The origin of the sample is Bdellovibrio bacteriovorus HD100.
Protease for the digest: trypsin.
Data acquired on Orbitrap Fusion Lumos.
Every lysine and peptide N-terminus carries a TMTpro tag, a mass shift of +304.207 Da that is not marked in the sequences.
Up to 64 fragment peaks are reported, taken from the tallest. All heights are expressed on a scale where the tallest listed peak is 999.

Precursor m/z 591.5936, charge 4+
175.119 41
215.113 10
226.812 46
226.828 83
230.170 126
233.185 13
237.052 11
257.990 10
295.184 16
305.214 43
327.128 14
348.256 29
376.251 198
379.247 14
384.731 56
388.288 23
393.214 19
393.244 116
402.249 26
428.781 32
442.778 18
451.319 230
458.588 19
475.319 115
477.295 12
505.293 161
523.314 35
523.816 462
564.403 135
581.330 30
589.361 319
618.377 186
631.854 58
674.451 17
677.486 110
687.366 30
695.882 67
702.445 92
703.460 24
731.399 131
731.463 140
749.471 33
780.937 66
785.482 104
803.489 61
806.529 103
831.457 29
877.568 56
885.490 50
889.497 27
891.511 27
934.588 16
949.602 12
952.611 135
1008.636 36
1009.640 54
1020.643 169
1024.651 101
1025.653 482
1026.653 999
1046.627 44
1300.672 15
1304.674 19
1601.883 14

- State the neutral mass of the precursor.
  2362.345 Da, which is the difference m/z − 1.00728 multiplied by 4.

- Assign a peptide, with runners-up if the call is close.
  AVNLTVAQTDPGIKGDR (prob. 99%)

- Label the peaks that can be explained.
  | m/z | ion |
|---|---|
| 175.119 | y1 |
| 305.214 | whole tag |
| 348.256 | a1 |
| 376.251 | b1 |
| 475.319 | b2 |
| 523.816 | y7++ |
| 581.330 | y8++ |
| 589.361 | b3 |
| 631.854 | y9++ |
| 674.451 | a4 |
| 687.366 | y10-NH3++ |
| 695.882 | y10++ |
| 702.445 | b4 |
| 731.399 | y11++ |
| 780.937 | y12++ |
| 785.482 | b5-H2O |
| 803.489 | b5 |
| 831.457 | y13++ |
| 1046.627 | y7 |

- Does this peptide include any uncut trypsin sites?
  1 missed: after K14.